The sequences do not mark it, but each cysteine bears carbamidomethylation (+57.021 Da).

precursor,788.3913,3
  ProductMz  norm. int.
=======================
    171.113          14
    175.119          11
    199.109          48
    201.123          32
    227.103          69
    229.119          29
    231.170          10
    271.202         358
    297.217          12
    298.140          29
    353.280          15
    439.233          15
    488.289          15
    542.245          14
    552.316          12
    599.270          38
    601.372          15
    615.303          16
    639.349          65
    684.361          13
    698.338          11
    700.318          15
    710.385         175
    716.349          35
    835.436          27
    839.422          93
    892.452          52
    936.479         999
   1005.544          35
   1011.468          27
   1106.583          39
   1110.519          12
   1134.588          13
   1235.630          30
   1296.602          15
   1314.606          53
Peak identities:
ion	m/z
y1 +R	175.119
y3 +TY	439.233
y4 +I	552.316
y5 +S	639.349
y6 +A	710.385
y7 +E	839.422
y8 +P	936.479
y10 +GI	1106.583
y11 +E	1235.630
b2 +LD	229.119
b6	615.303
b7 +T	716.349
b13	1314.606
b7-H2O	698.338
b13-H2O	1296.602
a2	201.123
internal-GI	171.113
internal-TP	199.109
internal-PE	227.103
internal-PEA	298.140
internal-PESVE	542.245
internal-PESVEG	599.270
Peptide matches:
1. LDLSGETPESVEGIPEASITYR | firm
Mods: none
Elemental formula: C102H163N25O39
Theoretical neutral mass: 2362.1540 Da
Precursor mass error: -0.8 ppm
Share of listed intensity explained: 75%
Bonds covered: 13 of 21
Measured neutral mass: 2362.152 Da
Order not fixed by the main ion series: L1-D2, L3-E6, P8-V11, T20-Y21

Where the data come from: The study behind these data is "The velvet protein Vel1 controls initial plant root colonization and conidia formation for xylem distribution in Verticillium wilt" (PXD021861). The sample was sourced from Verticillium dahliae JR2. Sample details: strain: JR2; material: mycelium; medium: potato dextrose medium; time: 72 h growth; extract: GFP-Trap affinity pull-down. Cleaved with trypsin. Instrument for these spectra: Q Exactive HF. Fragment peaks have been charge-reduced to 1+ wherever their charge could be determined.